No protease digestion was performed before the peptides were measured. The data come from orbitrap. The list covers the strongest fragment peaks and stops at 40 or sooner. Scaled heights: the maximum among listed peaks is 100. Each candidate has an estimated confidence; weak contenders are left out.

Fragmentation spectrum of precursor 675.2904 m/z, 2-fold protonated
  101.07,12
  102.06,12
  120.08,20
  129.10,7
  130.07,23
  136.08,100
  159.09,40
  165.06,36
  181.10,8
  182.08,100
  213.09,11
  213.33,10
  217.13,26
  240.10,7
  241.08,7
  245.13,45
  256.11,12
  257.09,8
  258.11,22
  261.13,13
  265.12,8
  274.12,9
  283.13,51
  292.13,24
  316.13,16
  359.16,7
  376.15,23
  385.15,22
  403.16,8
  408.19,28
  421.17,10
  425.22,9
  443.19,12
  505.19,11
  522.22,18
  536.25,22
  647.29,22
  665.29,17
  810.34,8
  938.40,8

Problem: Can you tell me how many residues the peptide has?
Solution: The peptide is 10 residues long.

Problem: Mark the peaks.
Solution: 182.08 (y1 +Y), 283.13 (y2 +T), 274.12 (b2 +WS), 403.16 (b3 +E), 647.29 (b5 +PF), 810.34 (b6 +Y), 938.40 (b7 +Q), 265.12 (y2-18), 522.22 (y4-18), 256.11 (b2-18), 385.15 (b3-18), 217.13 (int. PF-28), 240.10 (int. QE-18), 245.13 (int. PF), 258.11 (int. QE), 292.13 (int. YQ), 359.16 (int. QET), 408.19 (int. PFY), 421.17 (int. YQE), 536.25 (int. PFYQ), 665.29 (int. PFYQE), 101.07 (imm(Q)), 102.06 (imm(E)), 120.08 (imm(F)), 136.08 (imm(Y)), 159.09 (imm(W))

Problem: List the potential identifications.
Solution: WSEPFYQETY
Probability correct: 0.99
Alternatives: -

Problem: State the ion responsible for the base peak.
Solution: At m/z 136.08 the ion is imm(Y), which denotes the immonium ion of tyrosine.

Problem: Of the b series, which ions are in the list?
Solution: b2, b3, b5, b6 and b7.

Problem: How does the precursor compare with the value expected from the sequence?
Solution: theoretical_mz=675.2879; error=+3.7 ppm.

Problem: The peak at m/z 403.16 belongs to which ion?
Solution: The peak at m/z 403.16 is assigned to b3, which represents the first 3 residues (WSE), charge 1+.